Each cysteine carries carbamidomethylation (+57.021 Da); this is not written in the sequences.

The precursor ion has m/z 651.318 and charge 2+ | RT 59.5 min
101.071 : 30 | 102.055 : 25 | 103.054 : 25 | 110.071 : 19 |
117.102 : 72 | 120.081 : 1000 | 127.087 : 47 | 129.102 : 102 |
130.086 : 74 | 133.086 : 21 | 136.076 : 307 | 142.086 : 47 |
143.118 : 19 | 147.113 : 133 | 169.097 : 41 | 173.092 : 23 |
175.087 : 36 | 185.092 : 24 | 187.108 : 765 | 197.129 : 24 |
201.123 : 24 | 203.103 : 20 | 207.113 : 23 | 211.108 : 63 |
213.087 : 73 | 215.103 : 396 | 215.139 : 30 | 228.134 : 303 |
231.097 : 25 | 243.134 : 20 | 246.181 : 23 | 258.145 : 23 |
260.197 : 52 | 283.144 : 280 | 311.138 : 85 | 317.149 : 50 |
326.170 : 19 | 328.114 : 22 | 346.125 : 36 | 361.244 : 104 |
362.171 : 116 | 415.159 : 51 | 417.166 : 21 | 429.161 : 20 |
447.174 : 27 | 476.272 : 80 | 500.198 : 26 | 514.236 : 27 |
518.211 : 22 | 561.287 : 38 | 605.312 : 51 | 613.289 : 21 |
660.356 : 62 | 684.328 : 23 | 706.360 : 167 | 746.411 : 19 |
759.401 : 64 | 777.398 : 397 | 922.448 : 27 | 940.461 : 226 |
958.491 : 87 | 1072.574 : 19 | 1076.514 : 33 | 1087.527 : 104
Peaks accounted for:
Imm-E: 102.055
Imm-F: 120.081
y1-H2O: 129.102
y1-NH3: 130.086
Imm-Y: 136.076
y1: 147.113
int AT: 173.092
a2: 187.108
int TL-H2O: 197.129
int TE-CO: 203.103
int TE-H2O: 213.087
b2: 215.103
int TL: 215.139
int TE: 231.097
y2: 260.197
int FY-CO: 283.144
int FY: 311.138
int TED-H2O: 328.114
int TED: 346.125
y3: 361.244
b3: 362.171
int TEDT: 447.174
y4: 476.272
y5: 605.312
y6: 706.360
y7: 777.398
y8-H2O: 922.448
y8: 940.461
y9: 1087.527
Best hit: DVFYATEDTLK (very strong)
Modified residues: none
Theoretical neutral mass: 1300.6187 Da
Backbone bonds with an ion: 9 of 10
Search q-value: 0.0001

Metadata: Sample conditions: organism: Helicobacter pylori. Proteins were proteolysed with trypsin.